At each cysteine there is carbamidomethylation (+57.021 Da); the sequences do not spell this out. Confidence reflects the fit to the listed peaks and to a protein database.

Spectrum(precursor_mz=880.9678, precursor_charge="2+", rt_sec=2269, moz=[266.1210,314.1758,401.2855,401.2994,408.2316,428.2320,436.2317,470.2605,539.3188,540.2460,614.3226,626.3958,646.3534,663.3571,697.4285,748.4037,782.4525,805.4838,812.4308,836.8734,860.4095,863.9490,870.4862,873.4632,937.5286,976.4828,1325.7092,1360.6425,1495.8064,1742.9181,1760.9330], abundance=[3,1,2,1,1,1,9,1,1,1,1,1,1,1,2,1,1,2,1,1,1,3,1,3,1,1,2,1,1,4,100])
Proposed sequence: HQGLPQEVLNEN[Deamidated]LLR [possible] / HQGLPQEVLN[Deamidated]ENLLR [unlikely] / HQGLPQ[Deamidated]EVLNENLLR [unlikely]
The doubt is over which residue is modified.
Explained peaks (top candidate):
  1760.9330 precursor
  436.2317 b4
  266.1210 b2
  1325.7092 y11
  401.2855 y3
  663.3571 y11++
  1360.6425 b12
  1495.8064 y13
  812.4308 y14++
  748.4037 y13++
  408.2316 a4
  428.2320 y7-NH3++

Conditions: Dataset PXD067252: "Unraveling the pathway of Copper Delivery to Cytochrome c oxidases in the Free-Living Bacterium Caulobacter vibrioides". Organism: Caulobacter vibrioides NA1000. Sample conditions: strain: NA1000; material: whole cells. The proteins underwent trypsin digestion. Acquisition was done on timsTOF Pro.